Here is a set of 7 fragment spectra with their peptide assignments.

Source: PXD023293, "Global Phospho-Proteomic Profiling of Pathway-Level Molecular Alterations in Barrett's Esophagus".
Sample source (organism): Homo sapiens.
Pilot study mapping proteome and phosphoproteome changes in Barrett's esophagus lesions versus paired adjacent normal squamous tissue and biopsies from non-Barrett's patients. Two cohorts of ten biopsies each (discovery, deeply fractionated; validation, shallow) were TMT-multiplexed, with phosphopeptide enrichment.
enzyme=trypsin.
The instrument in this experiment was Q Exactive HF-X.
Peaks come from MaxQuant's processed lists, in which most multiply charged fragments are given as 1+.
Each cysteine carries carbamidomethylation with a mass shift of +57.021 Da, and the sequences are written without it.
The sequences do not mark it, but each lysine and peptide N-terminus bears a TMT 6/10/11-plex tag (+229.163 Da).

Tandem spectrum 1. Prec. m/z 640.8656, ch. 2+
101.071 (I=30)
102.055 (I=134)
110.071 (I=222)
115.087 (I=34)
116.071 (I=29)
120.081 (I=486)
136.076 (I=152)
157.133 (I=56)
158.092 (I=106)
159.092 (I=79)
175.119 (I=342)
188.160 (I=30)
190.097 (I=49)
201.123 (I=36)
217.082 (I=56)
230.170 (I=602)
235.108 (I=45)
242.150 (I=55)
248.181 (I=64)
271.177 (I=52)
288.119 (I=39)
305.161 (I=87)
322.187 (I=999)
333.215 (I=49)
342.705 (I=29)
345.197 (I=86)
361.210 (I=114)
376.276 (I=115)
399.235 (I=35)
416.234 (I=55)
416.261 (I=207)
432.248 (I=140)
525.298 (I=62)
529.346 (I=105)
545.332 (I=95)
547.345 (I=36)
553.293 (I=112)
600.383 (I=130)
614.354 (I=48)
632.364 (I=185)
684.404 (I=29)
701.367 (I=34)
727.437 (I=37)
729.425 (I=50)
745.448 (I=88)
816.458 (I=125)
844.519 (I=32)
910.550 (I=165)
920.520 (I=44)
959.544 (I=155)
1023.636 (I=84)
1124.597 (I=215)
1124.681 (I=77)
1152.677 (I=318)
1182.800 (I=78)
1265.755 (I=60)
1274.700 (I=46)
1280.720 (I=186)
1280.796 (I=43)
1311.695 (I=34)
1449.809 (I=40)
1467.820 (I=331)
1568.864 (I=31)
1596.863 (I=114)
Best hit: MALSIVDFR - 0.99
Matched intensity: 49% | Protein match: Endonuclease/exonuclease/phosphatase family domain-containing protein 1 (EEPD1, Q7L9B9) | Residues: 157-165
Peak identities:
101.071 (I=30) = unassigned
102.055 (I=134) = unassigned
110.071 (I=222) = unassigned
115.087 (I=34) = unassigned
116.071 (I=29) = unassigned
120.081 (I=486) = Imm-F
136.076 (I=152) = unassigned
157.133 (I=56) = unassigned
158.092 (I=106) = y1-NH3
159.092 (I=79) = unassigned
175.119 (I=342) = y1
188.160 (I=30) = unassigned
190.097 (I=49) = unassigned
201.123 (I=36) = unassigned
217.082 (I=56) = unassigned
230.170 (I=602) = tag ion
235.108 (I=45) = unassigned
242.150 (I=55) = unassigned
248.181 (I=64) = unassigned
271.177 (I=52) = unassigned
288.119 (I=39) = unassigned
305.161 (I=87) = y2-NH3
322.187 (I=999) = y2
333.215 (I=49) = a1
342.705 (I=29) = unassigned
345.197 (I=86) = unassigned
361.210 (I=114) = b1
376.276 (I=115) = unassigned
399.235 (I=35) = unassigned
416.234 (I=55) = unassigned
416.261 (I=207) = unassigned
432.248 (I=140) = b2
525.298 (I=62) = unassigned
529.346 (I=105) = unassigned
545.332 (I=95) = b3
547.345 (I=36) = unassigned
553.293 (I=112) = unassigned
600.383 (I=130) = unassigned
614.354 (I=48) = b4-H2O
632.364 (I=185) = b4
684.404 (I=29) = unassigned
701.367 (I=34) = unassigned
727.437 (I=37) = b5-H2O
729.425 (I=50) = unassigned
745.448 (I=88) = b5
816.458 (I=125) = unassigned
844.519 (I=32) = b6
910.550 (I=165) = unassigned
920.520 (I=44) = y8
959.544 (I=155) = b7
1023.636 (I=84) = unassigned
1124.597 (I=215) = unassigned
1124.681 (I=77) = unassigned
1152.677 (I=318) = unassigned
1182.800 (I=78) = unassigned
1265.755 (I=60) = unassigned
1274.700 (I=46) = unassigned
1280.720 (I=186) = precursor
1280.796 (I=43) = unassigned
1311.695 (I=34) = unassigned
1449.809 (I=40) = unassigned
1467.820 (I=331) = unassigned
1568.864 (I=31) = unassigned
1596.863 (I=114) = unassigned

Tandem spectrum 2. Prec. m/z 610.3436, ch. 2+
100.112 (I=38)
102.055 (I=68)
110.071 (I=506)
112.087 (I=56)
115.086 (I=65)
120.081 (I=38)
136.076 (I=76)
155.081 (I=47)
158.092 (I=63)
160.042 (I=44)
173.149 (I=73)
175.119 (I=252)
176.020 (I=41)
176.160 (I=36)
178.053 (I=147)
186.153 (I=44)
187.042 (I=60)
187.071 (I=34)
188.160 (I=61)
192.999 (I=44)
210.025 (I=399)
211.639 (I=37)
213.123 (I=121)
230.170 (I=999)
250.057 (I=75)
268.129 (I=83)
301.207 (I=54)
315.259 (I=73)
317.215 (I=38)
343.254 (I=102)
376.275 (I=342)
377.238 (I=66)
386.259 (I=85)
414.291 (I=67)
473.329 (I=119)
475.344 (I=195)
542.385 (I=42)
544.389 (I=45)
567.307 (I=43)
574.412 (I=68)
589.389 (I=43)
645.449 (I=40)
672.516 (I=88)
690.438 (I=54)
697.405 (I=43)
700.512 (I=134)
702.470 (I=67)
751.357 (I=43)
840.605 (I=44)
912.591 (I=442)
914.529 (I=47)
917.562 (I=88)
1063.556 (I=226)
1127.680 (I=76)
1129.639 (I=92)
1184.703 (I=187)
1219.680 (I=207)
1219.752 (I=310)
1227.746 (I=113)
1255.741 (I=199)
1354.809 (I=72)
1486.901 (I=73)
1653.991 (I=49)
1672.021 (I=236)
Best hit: FLVTHSMR - 0.90
Matched intensity: 30% | Protein match: Protein disulfide-isomerase A2 (PDIA2, Q13087) | Residues: 250-257
Peak identities:
100.112 (I=38) = unassigned
102.055 (I=68) = unassigned
110.071 (I=506) = Imm-H
112.087 (I=56) = Imm-R-NH3
115.086 (I=65) = unassigned
120.081 (I=38) = Imm-F
136.076 (I=76) = unassigned
155.081 (I=47) = unassigned
158.092 (I=63) = y1-NH3
160.042 (I=44) = unassigned
173.149 (I=73) = unassigned
175.119 (I=252) = y1
176.020 (I=41) = unassigned
176.160 (I=36) = unassigned
178.053 (I=147) = unassigned
186.153 (I=44) = unassigned
187.042 (I=60) = unassigned
187.071 (I=34) = unassigned
188.160 (I=61) = unassigned
192.999 (I=44) = unassigned
210.025 (I=399) = unassigned
211.639 (I=37) = unassigned
213.123 (I=121) = unassigned
230.170 (I=999) = tag ion
250.057 (I=75) = unassigned
268.129 (I=83) = unassigned
301.207 (I=54) = unassigned
315.259 (I=73) = unassigned
317.215 (I=38) = unassigned
343.254 (I=102) = unassigned
376.275 (I=342) = unassigned
377.238 (I=66) = b1
386.259 (I=85) = unassigned
414.291 (I=67) = unassigned
473.329 (I=119) = unassigned
475.344 (I=195) = unassigned
542.385 (I=42) = unassigned
544.389 (I=45) = unassigned
567.307 (I=43) = unassigned
574.412 (I=68) = unassigned
589.389 (I=43) = b3
645.449 (I=40) = unassigned
672.516 (I=88) = unassigned
690.438 (I=54) = b4
697.405 (I=43) = unassigned
700.512 (I=134) = unassigned
702.470 (I=67) = unassigned
751.357 (I=43) = unassigned
840.605 (I=44) = unassigned
912.591 (I=442) = unassigned
914.529 (I=47) = b6
917.562 (I=88) = unassigned
1063.556 (I=226) = unassigned
1127.680 (I=76) = unassigned
1129.639 (I=92) = unassigned
1184.703 (I=187) = unassigned
1219.680 (I=207) = precursor
1219.752 (I=310) = unassigned
1227.746 (I=113) = unassigned
1255.741 (I=199) = unassigned
1354.809 (I=72) = unassigned
1486.901 (I=73) = unassigned
1653.991 (I=49) = unassigned
1672.021 (I=236) = unassigned

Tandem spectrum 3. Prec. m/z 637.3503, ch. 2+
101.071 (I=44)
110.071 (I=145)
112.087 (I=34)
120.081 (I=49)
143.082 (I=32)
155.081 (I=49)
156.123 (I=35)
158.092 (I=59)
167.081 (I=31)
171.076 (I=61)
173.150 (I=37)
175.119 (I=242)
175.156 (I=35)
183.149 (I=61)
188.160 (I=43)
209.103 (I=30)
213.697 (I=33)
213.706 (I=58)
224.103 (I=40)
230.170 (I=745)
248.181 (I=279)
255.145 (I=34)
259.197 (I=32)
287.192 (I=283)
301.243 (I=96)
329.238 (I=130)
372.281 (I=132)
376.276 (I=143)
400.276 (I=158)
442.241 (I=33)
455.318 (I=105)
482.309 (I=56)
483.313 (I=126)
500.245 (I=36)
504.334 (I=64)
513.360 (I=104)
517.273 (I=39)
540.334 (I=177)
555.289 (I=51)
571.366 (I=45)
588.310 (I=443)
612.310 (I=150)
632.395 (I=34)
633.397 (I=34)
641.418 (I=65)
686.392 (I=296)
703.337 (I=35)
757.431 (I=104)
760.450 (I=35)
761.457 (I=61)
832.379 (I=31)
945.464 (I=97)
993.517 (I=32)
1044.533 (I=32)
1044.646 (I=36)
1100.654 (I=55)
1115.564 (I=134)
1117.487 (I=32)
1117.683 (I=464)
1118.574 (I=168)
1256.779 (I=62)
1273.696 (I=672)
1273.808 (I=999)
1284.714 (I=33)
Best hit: VLEDAPSGTR - 0.99
Matched intensity: 38% | Protein match: Protocadherin gamma-C3 (PCDHGC3, Q9UN70) | Residues: 253-262
Peak identities:
101.071 (I=44) = unassigned
110.071 (I=145) = unassigned
112.087 (I=34) = Imm-R-NH3
120.081 (I=49) = unassigned
143.082 (I=32) = unassigned
155.081 (I=49) = unassigned
156.123 (I=35) = unassigned
158.092 (I=59) = y1-NH3
167.081 (I=31) = unassigned
171.076 (I=61) = unassigned
173.150 (I=37) = unassigned
175.119 (I=242) = y1
175.156 (I=35) = unassigned
183.149 (I=61) = unassigned
188.160 (I=43) = unassigned
209.103 (I=30) = unassigned
213.697 (I=33) = unassigned
213.706 (I=58) = unassigned
224.103 (I=40) = unassigned
230.170 (I=745) = tag ion
248.181 (I=279) = unassigned
255.145 (I=34) = unassigned
259.197 (I=32) = unassigned
287.192 (I=283) = unassigned
301.243 (I=96) = a1
329.238 (I=130) = b1
372.281 (I=132) = unassigned
376.276 (I=143) = unassigned
400.276 (I=158) = unassigned
442.241 (I=33) = unassigned
455.318 (I=105) = unassigned
482.309 (I=56) = unassigned
483.313 (I=126) = unassigned
500.245 (I=36) = y5-NH3
504.334 (I=64) = unassigned
513.360 (I=104) = unassigned
517.273 (I=39) = y5
540.334 (I=177) = unassigned
555.289 (I=51) = unassigned
571.366 (I=45) = b3
588.310 (I=443) = y6
612.310 (I=150) = unassigned
632.395 (I=34) = unassigned
633.397 (I=34) = unassigned
641.418 (I=65) = unassigned
686.392 (I=296) = b4
703.337 (I=35) = y7
757.431 (I=104) = b5
760.450 (I=35) = unassigned
761.457 (I=61) = unassigned
832.379 (I=31) = y8
945.464 (I=97) = y9
993.517 (I=32) = unassigned
1044.533 (I=32) = unassigned
1044.646 (I=36) = unassigned
1100.654 (I=55) = unassigned
1115.564 (I=134) = unassigned
1117.487 (I=32) = unassigned
1117.683 (I=464) = unassigned
1118.574 (I=168) = unassigned
1256.779 (I=62) = unassigned
1273.696 (I=672) = precursor
1273.808 (I=999) = unassigned
1284.714 (I=33) = unassigned

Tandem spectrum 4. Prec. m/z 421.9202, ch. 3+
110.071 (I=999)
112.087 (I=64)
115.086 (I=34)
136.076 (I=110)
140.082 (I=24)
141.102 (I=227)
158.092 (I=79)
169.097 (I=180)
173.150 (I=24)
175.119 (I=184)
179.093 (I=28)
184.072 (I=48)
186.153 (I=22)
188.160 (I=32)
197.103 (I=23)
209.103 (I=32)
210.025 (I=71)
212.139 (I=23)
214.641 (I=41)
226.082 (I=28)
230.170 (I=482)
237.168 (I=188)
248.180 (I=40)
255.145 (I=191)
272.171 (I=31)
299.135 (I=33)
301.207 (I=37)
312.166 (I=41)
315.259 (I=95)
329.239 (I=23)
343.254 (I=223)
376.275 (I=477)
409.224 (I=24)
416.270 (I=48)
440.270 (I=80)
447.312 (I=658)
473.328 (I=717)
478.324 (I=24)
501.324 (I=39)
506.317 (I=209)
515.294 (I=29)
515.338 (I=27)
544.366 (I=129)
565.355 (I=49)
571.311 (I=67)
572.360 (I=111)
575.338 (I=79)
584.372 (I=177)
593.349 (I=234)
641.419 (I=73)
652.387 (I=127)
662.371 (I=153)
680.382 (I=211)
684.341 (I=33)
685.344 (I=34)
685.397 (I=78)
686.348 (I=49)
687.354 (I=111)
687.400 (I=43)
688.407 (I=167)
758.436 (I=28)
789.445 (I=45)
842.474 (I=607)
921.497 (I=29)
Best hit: IYSSHAK - 0.99
Matched intensity: 51%
Peak identities:
110.071 (I=999) = Imm-H
112.087 (I=64) = unassigned
115.086 (I=34) = unassigned
136.076 (I=110) = Imm-Y
140.082 (I=24) = unassigned
141.102 (I=227) = unassigned
158.092 (I=79) = unassigned
169.097 (I=180) = unassigned
173.150 (I=24) = unassigned
175.119 (I=184) = unassigned
179.093 (I=28) = unassigned
184.072 (I=48) = unassigned
186.153 (I=22) = unassigned
188.160 (I=32) = unassigned
197.103 (I=23) = unassigned
209.103 (I=32) = HA internal
210.025 (I=71) = unassigned
212.139 (I=23) = unassigned
214.641 (I=41) = unassigned
226.082 (I=28) = unassigned
230.170 (I=482) = tag ion
237.168 (I=188) = unassigned
248.180 (I=40) = unassigned
255.145 (I=191) = unassigned
272.171 (I=31) = unassigned
299.135 (I=33) = unassigned
301.207 (I=37) = unassigned
312.166 (I=41) = unassigned
315.259 (I=95) = a1
329.239 (I=23) = unassigned
343.254 (I=223) = b1
376.275 (I=477) = y1
409.224 (I=24) = b5(2+)
416.270 (I=48) = unassigned
440.270 (I=80) = unassigned
447.312 (I=658) = y2
473.328 (I=717) = unassigned
478.324 (I=24) = a2
501.324 (I=39) = unassigned
506.317 (I=209) = b2
515.294 (I=29) = unassigned
515.338 (I=27) = unassigned
544.366 (I=129) = unassigned
565.355 (I=49) = a3
571.311 (I=67) = unassigned
572.360 (I=111) = unassigned
575.338 (I=79) = b3-H2O
584.372 (I=177) = y3
593.349 (I=234) = b3
641.419 (I=73) = unassigned
652.387 (I=127) = a4
662.371 (I=153) = b4-H2O
680.382 (I=211) = b4
684.341 (I=33) = unassigned
685.344 (I=34) = unassigned
685.397 (I=78) = unassigned
686.348 (I=49) = unassigned
687.354 (I=111) = unassigned
687.400 (I=43) = unassigned
688.407 (I=167) = unassigned
758.436 (I=28) = y5
789.445 (I=45) = unassigned
842.474 (I=607) = unassigned
921.497 (I=29) = y6

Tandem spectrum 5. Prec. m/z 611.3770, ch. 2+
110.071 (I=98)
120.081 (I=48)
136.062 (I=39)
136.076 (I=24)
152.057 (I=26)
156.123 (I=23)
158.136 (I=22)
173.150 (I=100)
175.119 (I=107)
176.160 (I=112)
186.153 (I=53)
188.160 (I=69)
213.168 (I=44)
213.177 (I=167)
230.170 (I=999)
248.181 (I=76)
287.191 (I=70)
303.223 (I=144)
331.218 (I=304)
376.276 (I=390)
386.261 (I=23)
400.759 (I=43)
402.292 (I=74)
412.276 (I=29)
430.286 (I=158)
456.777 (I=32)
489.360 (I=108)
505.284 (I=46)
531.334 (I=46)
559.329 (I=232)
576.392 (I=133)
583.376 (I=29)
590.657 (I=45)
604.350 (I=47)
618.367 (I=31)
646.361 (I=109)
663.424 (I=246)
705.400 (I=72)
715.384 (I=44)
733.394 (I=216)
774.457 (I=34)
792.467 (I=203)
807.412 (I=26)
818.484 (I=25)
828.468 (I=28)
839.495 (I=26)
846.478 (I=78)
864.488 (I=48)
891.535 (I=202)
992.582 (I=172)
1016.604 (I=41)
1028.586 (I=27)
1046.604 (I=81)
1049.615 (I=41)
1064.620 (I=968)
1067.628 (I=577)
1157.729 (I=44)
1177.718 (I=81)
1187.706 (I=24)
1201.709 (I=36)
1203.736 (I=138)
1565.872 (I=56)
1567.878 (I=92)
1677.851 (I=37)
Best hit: TVESSLK - 0.99
Matched intensity: 50% | Protein match: Keratin, type II cytoskeletal 78 (KRT78, Q8N1N4) | Residues: 509-515
Peak identities:
110.071 (I=98) = unassigned
120.081 (I=48) = unassigned
136.062 (I=39) = unassigned
136.076 (I=24) = unassigned
152.057 (I=26) = unassigned
156.123 (I=23) = unassigned
158.136 (I=22) = unassigned
173.150 (I=100) = unassigned
175.119 (I=107) = unassigned
176.160 (I=112) = unassigned
186.153 (I=53) = unassigned
188.160 (I=69) = unassigned
213.168 (I=44) = unassigned
213.177 (I=167) = unassigned
230.170 (I=999) = tag ion
248.181 (I=76) = unassigned
287.191 (I=70) = unassigned
303.223 (I=144) = a1
331.218 (I=304) = b1
376.276 (I=390) = y1
386.261 (I=23) = unassigned
400.759 (I=43) = unassigned
402.292 (I=74) = a2
412.276 (I=29) = b2-H2O
430.286 (I=158) = b2
456.777 (I=32) = unassigned
489.360 (I=108) = y2
505.284 (I=46) = unassigned
531.334 (I=46) = a3
559.329 (I=232) = b3
576.392 (I=133) = y3
583.376 (I=29) = unassigned
590.657 (I=45) = unassigned
604.350 (I=47) = unassigned
618.367 (I=31) = a4
646.361 (I=109) = b4
663.424 (I=246) = y4
705.400 (I=72) = a5
715.384 (I=44) = b5-H2O
733.394 (I=216) = b5
774.457 (I=34) = y5-H2O
792.467 (I=203) = y5
807.412 (I=26) = unassigned
818.484 (I=25) = a6
828.468 (I=28) = b6-H2O
839.495 (I=26) = unassigned
846.478 (I=78) = b6
864.488 (I=48) = unassigned
891.535 (I=202) = y6
992.582 (I=172) = unassigned
1016.604 (I=41) = unassigned
1028.586 (I=27) = unassigned
1046.604 (I=81) = unassigned
1049.615 (I=41) = unassigned
1064.620 (I=968) = unassigned
1067.628 (I=577) = unassigned
1157.729 (I=44) = unassigned
1177.718 (I=81) = unassigned
1187.706 (I=24) = unassigned
1201.709 (I=36) = unassigned
1203.736 (I=138) = unassigned
1565.872 (I=56) = unassigned
1567.878 (I=92) = unassigned
1677.851 (I=37) = unassigned

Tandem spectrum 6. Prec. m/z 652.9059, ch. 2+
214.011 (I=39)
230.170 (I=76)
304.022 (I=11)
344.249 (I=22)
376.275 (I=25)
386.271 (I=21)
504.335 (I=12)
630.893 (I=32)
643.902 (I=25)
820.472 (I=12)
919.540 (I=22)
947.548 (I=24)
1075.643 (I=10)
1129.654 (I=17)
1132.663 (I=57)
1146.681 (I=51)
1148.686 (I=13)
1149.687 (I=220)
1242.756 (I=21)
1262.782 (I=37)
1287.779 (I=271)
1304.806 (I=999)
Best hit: RVNTTQK - 0.90
Matched intensity: 59% | Protein match: Large ribosomal subunit protein uL4 (RPL4, P36578) | Residues: 114-120
Peak identities:
214.011 (I=39) = unassigned
230.170 (I=76) = tag ion
304.022 (I=11) = unassigned
344.249 (I=22) = unassigned
376.275 (I=25) = y1
386.271 (I=21) = b1
504.335 (I=12) = y2
630.893 (I=32) = unassigned
643.902 (I=25) = precursor-H2O(2+)
820.472 (I=12) = y5
919.540 (I=22) = y6
947.548 (I=24) = unassigned
1075.643 (I=10) = unassigned
1129.654 (I=17) = unassigned
1132.663 (I=57) = unassigned
1146.681 (I=51) = unassigned
1148.686 (I=13) = unassigned
1149.687 (I=220) = unassigned
1242.756 (I=21) = unassigned
1262.782 (I=37) = unassigned
1287.779 (I=271) = unassigned
1304.806 (I=999) = precursor

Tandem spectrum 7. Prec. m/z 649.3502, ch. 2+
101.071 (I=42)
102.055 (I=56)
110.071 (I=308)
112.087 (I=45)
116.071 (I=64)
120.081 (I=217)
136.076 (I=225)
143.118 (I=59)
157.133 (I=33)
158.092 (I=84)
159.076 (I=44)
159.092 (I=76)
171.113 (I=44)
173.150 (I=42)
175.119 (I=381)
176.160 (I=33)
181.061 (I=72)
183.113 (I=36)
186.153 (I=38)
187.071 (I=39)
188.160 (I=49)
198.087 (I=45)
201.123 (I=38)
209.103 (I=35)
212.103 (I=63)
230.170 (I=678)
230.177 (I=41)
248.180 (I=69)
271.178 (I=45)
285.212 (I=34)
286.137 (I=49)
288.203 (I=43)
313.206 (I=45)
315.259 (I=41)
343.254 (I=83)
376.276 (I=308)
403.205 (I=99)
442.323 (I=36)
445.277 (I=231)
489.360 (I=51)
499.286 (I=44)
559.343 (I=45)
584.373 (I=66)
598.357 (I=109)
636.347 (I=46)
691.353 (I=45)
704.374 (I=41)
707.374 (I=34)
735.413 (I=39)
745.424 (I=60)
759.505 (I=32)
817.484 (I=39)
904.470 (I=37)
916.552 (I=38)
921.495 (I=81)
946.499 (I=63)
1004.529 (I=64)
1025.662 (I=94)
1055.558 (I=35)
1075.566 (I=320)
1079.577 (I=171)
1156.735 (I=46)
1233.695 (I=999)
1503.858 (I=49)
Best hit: M[Oxidation]WVFSNLR - 0.99
Matched intensity: 31% | Protein match: Lymphocyte antigen 6 complex locus protein G6c (LY6G6C, O95867) | Residues: 57-64
Peak identities:
101.071 (I=42) = unassigned
102.055 (I=56) = unassigned
110.071 (I=308) = unassigned
112.087 (I=45) = Imm-R-NH3
116.071 (I=64) = unassigned
120.081 (I=217) = Imm-F
136.076 (I=225) = unassigned
143.118 (I=59) = unassigned
157.133 (I=33) = unassigned
158.092 (I=84) = y1-NH3
159.076 (I=44) = unassigned
159.092 (I=76) = Imm-W
171.113 (I=44) = unassigned
173.150 (I=42) = unassigned
175.119 (I=381) = y1
176.160 (I=33) = unassigned
181.061 (I=72) = unassigned
183.113 (I=36) = unassigned
186.153 (I=38) = unassigned
187.071 (I=39) = unassigned
188.160 (I=49) = unassigned
198.087 (I=45) = unassigned
201.123 (I=38) = unassigned
209.103 (I=35) = unassigned
212.103 (I=63) = unassigned
230.170 (I=678) = tag ion
230.177 (I=41) = unassigned
248.180 (I=69) = unassigned
271.178 (I=45) = y2-NH3
285.212 (I=34) = unassigned
286.137 (I=49) = unassigned
288.203 (I=43) = y2
313.206 (I=45) = unassigned
315.259 (I=41) = unassigned
343.254 (I=83) = unassigned
376.276 (I=308) = unassigned
403.205 (I=99) = unassigned
442.323 (I=36) = unassigned
445.277 (I=231) = unassigned
489.360 (I=51) = unassigned
499.286 (I=44) = b2-CH4SO
559.343 (I=45) = unassigned
584.373 (I=66) = unassigned
598.357 (I=109) = b3-CH4SO
636.347 (I=46) = y5
691.353 (I=45) = unassigned
704.374 (I=41) = unassigned
707.374 (I=34) = unassigned
735.413 (I=39) = y6
745.424 (I=60) = b4-CH4SO
759.505 (I=32) = unassigned
817.484 (I=39) = unassigned
904.470 (I=37) = y7-NH3
916.552 (I=38) = unassigned
921.495 (I=81) = y7
946.499 (I=63) = b6-CH4SO
1004.529 (I=64) = unassigned
1025.662 (I=94) = unassigned
1055.558 (I=35) = unassigned
1075.566 (I=320) = unassigned
1079.577 (I=171) = unassigned
1156.735 (I=46) = unassigned
1233.695 (I=999) = unassigned
1503.858 (I=49) = unassigned